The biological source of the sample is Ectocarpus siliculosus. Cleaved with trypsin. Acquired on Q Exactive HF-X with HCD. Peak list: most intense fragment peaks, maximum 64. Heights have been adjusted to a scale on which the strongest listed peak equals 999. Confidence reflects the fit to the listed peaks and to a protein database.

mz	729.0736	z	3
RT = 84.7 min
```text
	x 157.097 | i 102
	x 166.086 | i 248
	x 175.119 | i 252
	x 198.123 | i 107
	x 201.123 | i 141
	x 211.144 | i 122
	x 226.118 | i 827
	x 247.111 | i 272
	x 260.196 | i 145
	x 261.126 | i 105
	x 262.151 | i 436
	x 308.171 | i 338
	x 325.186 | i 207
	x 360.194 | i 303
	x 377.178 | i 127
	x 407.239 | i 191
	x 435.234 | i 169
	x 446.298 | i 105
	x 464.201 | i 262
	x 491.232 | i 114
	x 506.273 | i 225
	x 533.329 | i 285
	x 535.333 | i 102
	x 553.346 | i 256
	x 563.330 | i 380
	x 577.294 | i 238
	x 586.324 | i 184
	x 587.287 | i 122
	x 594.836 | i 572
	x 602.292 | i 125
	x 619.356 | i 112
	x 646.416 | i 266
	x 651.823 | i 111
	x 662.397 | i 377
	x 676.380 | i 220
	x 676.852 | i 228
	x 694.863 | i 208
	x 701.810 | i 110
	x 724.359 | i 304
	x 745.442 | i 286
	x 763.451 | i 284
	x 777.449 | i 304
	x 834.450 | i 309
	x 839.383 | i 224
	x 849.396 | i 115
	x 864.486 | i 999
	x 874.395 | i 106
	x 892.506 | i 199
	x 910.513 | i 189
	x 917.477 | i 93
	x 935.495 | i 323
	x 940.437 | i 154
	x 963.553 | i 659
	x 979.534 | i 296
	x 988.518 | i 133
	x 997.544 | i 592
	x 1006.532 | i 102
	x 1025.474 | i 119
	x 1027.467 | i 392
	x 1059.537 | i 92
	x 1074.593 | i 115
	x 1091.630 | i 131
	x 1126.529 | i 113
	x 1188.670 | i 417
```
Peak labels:
198.123,int PQ-CO
201.123,int VT
226.118,int PQ
260.196,y2
308.171,b3
325.186,int PQV
407.239,b4
446.298,y4
533.329,y5
535.333,a6
563.330,b6
586.324,y11-NH3 2+
594.836,y11 2+
646.416,y6
662.397,b7
745.442,b8-H2O
763.451,b8
777.449,y7
864.486,y8
892.506,b9-H2O
910.513,b9
963.553,y9
979.534,b10-H2O
997.544,b10
1074.593,y10-NH3
1188.670,y11
Peptide: GIHVGVVTFSPQVSMISSVLK [firm]
Mods: none; Molecular formula: C99H165N25O28S; Calculated monoisotopic mass: 2184.1977 Da; Mass error: +0.6 ppm; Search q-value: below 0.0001; From protein: Uncharacterized protein (Esi_0058_0065, D7G4T3); Residues whose order the peaks leave open: G1-H3, G5-V6, P11-Q12, S18-V19, L20-K21
Probably co-isolated: GVIGYTEEPLVSTDFISDSR [z=3] - b2 157.097, y1 175.119, y2 262.151, y3 377.178, y5 577.294, y6 724.359, y7 839.383, b8 849.396, y8 940.437, y9 1027.467, b10 1059.537